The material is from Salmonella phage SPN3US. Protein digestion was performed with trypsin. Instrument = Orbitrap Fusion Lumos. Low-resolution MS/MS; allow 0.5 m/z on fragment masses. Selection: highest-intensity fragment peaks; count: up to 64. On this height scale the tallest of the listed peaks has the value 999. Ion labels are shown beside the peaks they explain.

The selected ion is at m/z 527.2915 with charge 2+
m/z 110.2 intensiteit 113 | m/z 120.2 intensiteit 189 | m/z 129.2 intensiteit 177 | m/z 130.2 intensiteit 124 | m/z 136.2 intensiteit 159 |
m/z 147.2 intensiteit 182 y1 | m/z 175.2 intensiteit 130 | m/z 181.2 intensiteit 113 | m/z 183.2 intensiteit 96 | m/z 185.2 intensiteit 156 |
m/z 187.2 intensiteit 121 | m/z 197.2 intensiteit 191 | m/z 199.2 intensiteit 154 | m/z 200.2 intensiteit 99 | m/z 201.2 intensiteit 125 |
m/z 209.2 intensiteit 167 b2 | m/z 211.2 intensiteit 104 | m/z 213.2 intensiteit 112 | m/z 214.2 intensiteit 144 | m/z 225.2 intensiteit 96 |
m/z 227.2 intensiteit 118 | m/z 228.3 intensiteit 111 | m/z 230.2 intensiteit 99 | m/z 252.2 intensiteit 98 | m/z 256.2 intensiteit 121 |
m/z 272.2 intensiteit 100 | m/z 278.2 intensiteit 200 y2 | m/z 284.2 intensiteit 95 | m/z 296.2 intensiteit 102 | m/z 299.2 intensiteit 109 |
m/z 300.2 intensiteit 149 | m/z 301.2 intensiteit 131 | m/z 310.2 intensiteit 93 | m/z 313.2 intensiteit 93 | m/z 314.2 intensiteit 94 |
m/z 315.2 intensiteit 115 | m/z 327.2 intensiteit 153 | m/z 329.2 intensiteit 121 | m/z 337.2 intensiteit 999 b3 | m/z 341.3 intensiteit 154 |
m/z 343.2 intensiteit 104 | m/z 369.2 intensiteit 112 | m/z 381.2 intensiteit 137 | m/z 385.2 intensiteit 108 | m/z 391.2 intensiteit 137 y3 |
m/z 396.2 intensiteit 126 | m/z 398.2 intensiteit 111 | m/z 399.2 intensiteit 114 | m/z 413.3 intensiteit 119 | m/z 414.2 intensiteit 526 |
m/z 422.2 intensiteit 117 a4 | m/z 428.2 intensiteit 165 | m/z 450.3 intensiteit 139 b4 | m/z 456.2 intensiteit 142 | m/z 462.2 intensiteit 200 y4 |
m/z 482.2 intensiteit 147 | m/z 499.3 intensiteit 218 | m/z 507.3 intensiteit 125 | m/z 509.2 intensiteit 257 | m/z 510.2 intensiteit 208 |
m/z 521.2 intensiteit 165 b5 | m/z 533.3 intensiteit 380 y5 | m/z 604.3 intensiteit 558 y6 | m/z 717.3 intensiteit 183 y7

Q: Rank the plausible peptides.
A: [Gln->pyro-Glu]-QPQLAAALMK
Estimated probability: 0.99
Close rivals: none

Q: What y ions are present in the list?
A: y1, y2, y3, y4, y5, y6 and y7.

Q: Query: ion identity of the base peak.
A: What appears at m/z 337.2 is b3, namely the first 3 residues (QPQ), charge 1+.

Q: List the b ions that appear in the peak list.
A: b2, b3, b4 and b5.